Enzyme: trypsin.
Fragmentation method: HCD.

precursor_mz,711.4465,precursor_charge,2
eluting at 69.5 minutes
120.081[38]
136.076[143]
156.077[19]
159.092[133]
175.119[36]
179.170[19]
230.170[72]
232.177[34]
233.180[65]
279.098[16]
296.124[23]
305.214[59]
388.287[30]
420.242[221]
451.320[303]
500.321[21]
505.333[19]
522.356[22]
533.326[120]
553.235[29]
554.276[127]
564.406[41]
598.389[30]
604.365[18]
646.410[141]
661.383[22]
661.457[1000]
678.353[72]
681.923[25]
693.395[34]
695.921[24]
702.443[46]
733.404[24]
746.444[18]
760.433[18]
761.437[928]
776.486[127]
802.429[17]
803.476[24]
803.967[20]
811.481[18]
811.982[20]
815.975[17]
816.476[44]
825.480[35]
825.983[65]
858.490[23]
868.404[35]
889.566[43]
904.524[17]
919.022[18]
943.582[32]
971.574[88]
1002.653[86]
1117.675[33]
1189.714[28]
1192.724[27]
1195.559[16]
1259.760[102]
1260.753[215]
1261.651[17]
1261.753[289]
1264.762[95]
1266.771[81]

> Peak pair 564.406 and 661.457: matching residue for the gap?
Subtraction gives 97.051, which matches the residue mass of proline (P) (97.053).

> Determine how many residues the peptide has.
The peptide has 7 residues.

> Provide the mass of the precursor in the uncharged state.
Result 1420.878 Da; calc: (m/z − 1.00728) × 2.

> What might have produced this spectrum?
#1 [+304.2071]-DLLDPIK[+304.2071]: 99%

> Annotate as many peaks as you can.
y3 (661.46), b4 (761.44), y1 (451.32), b1 (420.24), b3 (646.41), y4 (776.49), b2 (533.33), b6 (971.57), y6 (1002.65), intact tag (305.21), precursor-H2O²⁺ (702.44), y5 (889.57), y2 (564.41), a6 (943.58), b5 (858.49), a2 (505.33)

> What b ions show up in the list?
b1, b2, b3, b4, b5 and b6.

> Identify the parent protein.
E3 ubiquitin-protein ligase MYCBP2 (Mycbp2, Q7TPH6), residues 4560 to 4566.

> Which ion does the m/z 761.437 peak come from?
m/z 761.437 is identified as b4, representing the first 4 residues (DLLD), charge 1+.

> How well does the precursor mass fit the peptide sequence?
Calculated m/z: 711.4466; error: -0.2 ppm.